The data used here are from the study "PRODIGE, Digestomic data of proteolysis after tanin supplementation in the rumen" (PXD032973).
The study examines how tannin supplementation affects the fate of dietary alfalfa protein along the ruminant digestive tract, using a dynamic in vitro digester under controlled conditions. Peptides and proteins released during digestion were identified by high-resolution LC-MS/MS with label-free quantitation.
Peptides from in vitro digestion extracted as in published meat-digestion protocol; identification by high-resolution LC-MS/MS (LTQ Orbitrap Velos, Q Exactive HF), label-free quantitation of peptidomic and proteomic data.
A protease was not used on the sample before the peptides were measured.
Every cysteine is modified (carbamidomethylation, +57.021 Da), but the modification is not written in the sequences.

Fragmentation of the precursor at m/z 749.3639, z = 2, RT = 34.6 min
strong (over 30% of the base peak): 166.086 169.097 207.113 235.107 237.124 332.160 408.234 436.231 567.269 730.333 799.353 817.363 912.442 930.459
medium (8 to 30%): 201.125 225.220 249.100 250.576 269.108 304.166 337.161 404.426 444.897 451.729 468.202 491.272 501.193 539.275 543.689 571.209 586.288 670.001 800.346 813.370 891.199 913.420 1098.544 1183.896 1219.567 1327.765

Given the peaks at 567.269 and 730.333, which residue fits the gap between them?
A residue mass of 163.063, that of tyrosine (Y), matches the observed gap of 163.064.

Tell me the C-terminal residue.
F, that is, phenylalanine.

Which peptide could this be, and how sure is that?
VAQHMYSLPAYAF (confidence 99%)

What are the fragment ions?
166.086 (y1), 237.124 (y2), 436.231 (b4), 567.269 (b5), 730.333 (b6), 817.363 (b7), 930.459 (b8), 1098.544 (b10), 799.353 (b7-18), 800.346 (b7-17), 912.442 (b8-18), 913.420 (b8-17), 408.234 (a4), 539.275 (a5), 169.097 (PA internal), 201.125 (SL internal), 207.113 (AY-28 internal), 235.107 (AY internal), 269.108 (HM internal), 332.160 (PAY internal), 337.161 (AQH internal), 468.202 (AQHM internal)

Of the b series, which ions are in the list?
b4, b5, b6, b7, b8 and b10.

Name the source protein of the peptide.
Photosystem I P700 chlorophyll a apoprotein A2 (psaB, A0A109RT23, Medicago sativa), residues 348 to 360 (other genes whose proteins hold it: 1).